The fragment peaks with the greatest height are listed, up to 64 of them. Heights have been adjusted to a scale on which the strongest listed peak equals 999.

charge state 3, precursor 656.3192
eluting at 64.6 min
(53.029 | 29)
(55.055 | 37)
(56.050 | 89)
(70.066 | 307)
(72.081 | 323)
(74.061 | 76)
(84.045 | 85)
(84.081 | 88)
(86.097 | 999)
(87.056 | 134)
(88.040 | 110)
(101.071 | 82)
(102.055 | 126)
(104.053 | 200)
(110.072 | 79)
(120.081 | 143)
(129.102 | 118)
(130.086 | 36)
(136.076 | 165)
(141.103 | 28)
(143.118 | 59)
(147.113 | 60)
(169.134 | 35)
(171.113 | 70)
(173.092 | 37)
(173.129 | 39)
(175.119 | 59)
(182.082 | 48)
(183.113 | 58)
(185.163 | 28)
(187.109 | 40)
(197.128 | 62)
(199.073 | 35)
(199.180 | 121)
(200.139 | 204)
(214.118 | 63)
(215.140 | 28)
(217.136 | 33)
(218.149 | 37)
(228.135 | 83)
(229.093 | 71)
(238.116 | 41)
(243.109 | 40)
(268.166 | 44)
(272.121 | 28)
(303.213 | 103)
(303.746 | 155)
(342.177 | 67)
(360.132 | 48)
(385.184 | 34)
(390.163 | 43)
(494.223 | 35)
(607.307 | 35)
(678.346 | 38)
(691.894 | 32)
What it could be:
1. VNQIGTLSETMDAIEM[+15.9949]AK | fairly confident, 90%
Mods: oxidation on M16
Calculated monoisotopic mass: 1965.9387 Da
Precursor error: -1.5 ppm
Intensity explained: 55%
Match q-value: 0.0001
Protein match: Enolase (eno, A0A3F3HFR4)
Organism: Fructobacillus tropaeoli
Observed mass: 1965.936 Da
Order not fixed by the main ion series: V1-N2, I4-D12, E15-M16
Assigned peaks:
- y1, 147.113
- y1^2+, 74.061
- y2, 218.149
- y4, 494.223
- y5, 607.307
- y6, 678.346
- b2, 214.118
- b3, 342.177
- y1-H2O, 129.102
- y1-NH3, 130.086
- y2-H2O, 200.139
- imm(V), 72.081
- imm(E-H2O), 84.045
- imm(K-NH3), 84.081
- imm(L/I), 86.097
- imm(N), 87.056
- imm(D), 88.040
- imm(Q), 101.071
- imm(E), 102.055
- imm(M), 104.053

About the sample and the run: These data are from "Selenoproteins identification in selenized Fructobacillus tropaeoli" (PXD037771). Origin (species): Fructobacillus tropaeoli. Experimental condition: strain: CRL 2034; material: cell-free extract; medium: MRSf; time: 24 h growth; extract: size-exclusion chromatography selenium peak fraction, trypsin digest. Proteins were cut into peptides with trypsin. The spectra come from Q Exactive HF, and fragmentation was by HCD.